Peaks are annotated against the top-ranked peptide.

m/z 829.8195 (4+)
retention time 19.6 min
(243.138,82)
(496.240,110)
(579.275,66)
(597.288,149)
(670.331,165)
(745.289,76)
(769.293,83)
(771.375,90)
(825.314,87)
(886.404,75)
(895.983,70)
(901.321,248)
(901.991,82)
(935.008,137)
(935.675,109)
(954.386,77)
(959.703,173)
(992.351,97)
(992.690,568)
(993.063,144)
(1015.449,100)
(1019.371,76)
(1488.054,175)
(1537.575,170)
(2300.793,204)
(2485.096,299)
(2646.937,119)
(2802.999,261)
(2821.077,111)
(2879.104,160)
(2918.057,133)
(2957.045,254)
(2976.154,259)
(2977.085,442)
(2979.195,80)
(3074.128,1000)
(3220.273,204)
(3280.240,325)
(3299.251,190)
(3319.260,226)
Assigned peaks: y6 = 670.331, y7 +T = 771.375, y8 +D = 886.404, y9 +E = 1015.449, y20 = 2300.793, y24^3 = 901.321, y25 +T = 2802.999, y25^3 = 935.008, y26 +D = 2918.057, y27^2 +G = 1488.054, y27^3 = 992.351, y28 +V = 3074.128, y28^2 = 1537.575, b2 +EL = 243.138, b24 = 2646.937, y27-18 = 2957.045, y28-98 = 2976.154, b5-18 = 496.240, b6-18 = 597.288, precursor-18^4 = 825.314
Leading candidate: ELVGDTGSQEGDHEPS[Phospho]GS[Phospho]ETEEDTSSSPHR (15%); ELVGDTGS[Phospho]QEGDHEPSGS[Phospho]ETEEDTSSSPHR (15%); ELVGDTGS[Phospho]QEGDHEPS[Phospho]GSETEEDTSSSPHR (15%); ELVGDTGSQEGDHEPS[Phospho]GSET[Phospho]EEDTSSSPHR (10%); none of these (45%)
Precursor neutral mass: 3315.249 Da

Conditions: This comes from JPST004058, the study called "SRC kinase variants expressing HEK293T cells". Organism of origin: Homo sapiens. Sample conditions: strain: HEK293T; material: cell lysate; extract: TiO2 phosphopeptide enrichment. The proteins were cleaved with trypsin.